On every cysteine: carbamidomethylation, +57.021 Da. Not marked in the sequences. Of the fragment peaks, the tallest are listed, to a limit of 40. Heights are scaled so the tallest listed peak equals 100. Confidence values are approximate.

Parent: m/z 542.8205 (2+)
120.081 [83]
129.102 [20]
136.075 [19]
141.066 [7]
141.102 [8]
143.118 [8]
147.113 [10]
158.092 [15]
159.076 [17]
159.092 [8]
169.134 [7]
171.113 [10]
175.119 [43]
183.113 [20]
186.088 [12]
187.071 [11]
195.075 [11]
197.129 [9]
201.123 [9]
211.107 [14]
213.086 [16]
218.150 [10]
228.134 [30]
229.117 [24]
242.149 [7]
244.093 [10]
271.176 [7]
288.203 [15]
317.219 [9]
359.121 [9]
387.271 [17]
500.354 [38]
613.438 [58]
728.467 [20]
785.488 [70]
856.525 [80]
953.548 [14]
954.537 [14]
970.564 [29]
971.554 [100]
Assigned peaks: 175.12 y1, 288.20 y2, 387.27 y3, 500.35 y4, 613.44 y5, 728.47 y6, 785.49 y7, 856.53 y8, 971.55 y9, 229.12 b2, 158.09 y1-NH3, 271.18 y2-NH3, 953.55 y9-H2O, 211.11 b2-H2O, 201.12 a2, 159.08 internal N[+0.9840]A-CO, 187.07 internal N[+0.9840]A, 244.09 internal N[+0.9840]AG, 359.12 internal N[+0.9840]AGD
Possible identities:
- IN[+0.9840]AGDILVLR (0.95)
Calculated mass: 1083.6288 Da
Precursor mass error: -2.2 ppm
Intensity explained: 62%
Cleavages seen: 9 of 9
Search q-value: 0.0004
Protein match: Dihydroxy-acid dehydratase (ilvD, Q1LJJ9)
Residues: 426-435
Protein's organism: Cupriavidus metallidurans
Precursor neutral mass: 1083.626 Da
Stretches of unproven order: none

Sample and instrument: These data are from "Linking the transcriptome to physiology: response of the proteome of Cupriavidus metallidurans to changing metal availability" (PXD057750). Organism of origin: Cupriavidus metallidurans CH34. Sample details: medium: Tris-buffered mineral salt medium with sodium gluconate. The peptides come from proteins digested with trypsin. These are HCD spectra acquired on Orbitrap Exploris 480.